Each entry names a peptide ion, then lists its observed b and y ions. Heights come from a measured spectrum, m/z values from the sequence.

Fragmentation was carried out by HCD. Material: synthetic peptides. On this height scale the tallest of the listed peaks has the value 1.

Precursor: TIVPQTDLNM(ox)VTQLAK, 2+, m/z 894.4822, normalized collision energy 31
147.113 ... 0.05 y1
215.139 ... 0.54 b2
218.150 ... 0.08 y2
314.207 ... 0.08 b3
331.234 ... 0.05 y3
459.293 ... 0.04 y4
560.340 ... 0.08 y5
659.409 ... 0.03 y6
689.356 ... 0.02 y12²⁺
737.882 ... 1.00 y13²⁺
787.416 ... 0.13 y14²⁺
806.444 ... 0.03 y7
920.487 ... 0.08 y8
1033.571 ... 0.06 y9
1148.598 ... 0.07 y10
1249.646 ... 0.16 y11
1474.757 ... 0.20 y13

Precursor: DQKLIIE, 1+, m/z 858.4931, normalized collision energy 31
148.060 ... 0.10 y1
244.093 ... 0.26 b2
261.145 ... 0.11 y2
372.188 ... 0.24 b3
485.272 ... 1.00 b4
598.356 ... 0.61 b5
615.408 ... 0.08 y5
711.440 ... 0.18 b6

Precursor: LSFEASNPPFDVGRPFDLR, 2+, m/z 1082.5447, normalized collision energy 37
175.119 ... 0.20 y1
201.123 ... 0.03 b2
288.203 ... 1.00 y2
477.234 ... 0.02 b4
548.271 ... 0.02 b5
647.351 ... 0.11 y5
708.375 ... 0.10 y12²⁺
803.452 ... 0.06 y6
844.431 ... 0.04 y15²⁺
959.542 ... 0.09 y8
1221.637 ... 0.01 y10
1318.690 ... 0.01 y11
1415.743 ... 0.01 y12
1876.886 ... 0.09 b17

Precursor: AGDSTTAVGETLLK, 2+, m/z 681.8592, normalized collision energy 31
129.066 ... 0.15 b2
147.113 ... 0.15 y1
244.093 ... 0.46 b3
260.197 ... 0.18 y2
331.125 ... 0.19 b4
373.281 ... 0.11 y3
432.173 ... 0.06 b5
474.329 ... 0.21 y4
533.220 ... 0.09 b6
603.371 ... 0.07 y5
604.257 ... 0.07 b7
660.393 ... 1.00 y6
703.326 ... 0.04 b8
759.461 ... 0.81 y7
830.498 ... 0.81 y8
931.546 ... 0.89 y9
1032.594 ... 0.35 y10
1119.626 ... 0.14 y11
1234.652 ... 0.05 y12
1291.674 ... 0.02 y13

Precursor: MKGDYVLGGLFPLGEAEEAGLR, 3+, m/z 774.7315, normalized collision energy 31
175.119 ... 0.09 y1
260.143 ... 0.02 b2
288.203 ... 0.02 y2
345.224 ... 0.09 y3
416.262 ... 0.17 y4
432.191 ... 0.02 b4
461.229 ... 0.02 b9²⁺
517.771 ... 0.02 b10²⁺
522.770 ... 0.03 y10²⁺
545.304 ... 0.17 y5
571.296 ... 0.96 y11²⁺
591.305 ... 0.02 b11²⁺
595.254 ... 0.03 b5
639.831 ... 0.02 b12²⁺
644.830 ... 0.18 y12²⁺
674.347 ... 0.24 y6
694.323 ... 0.10 b6
745.384 ... 0.37 y7
807.407 ... 0.10 b7
864.428 ... 0.03 b8
874.427 ... 0.19 y8
921.450 ... 0.25 b9
931.448 ... 1.00 y9
1034.534 ... 0.36 b10
1044.532 ... 0.29 y10
1141.585 ... 0.86 y11
1181.602 ... 0.32 b11
1288.653 ... 0.06 y12
1391.739 ... 0.01 b13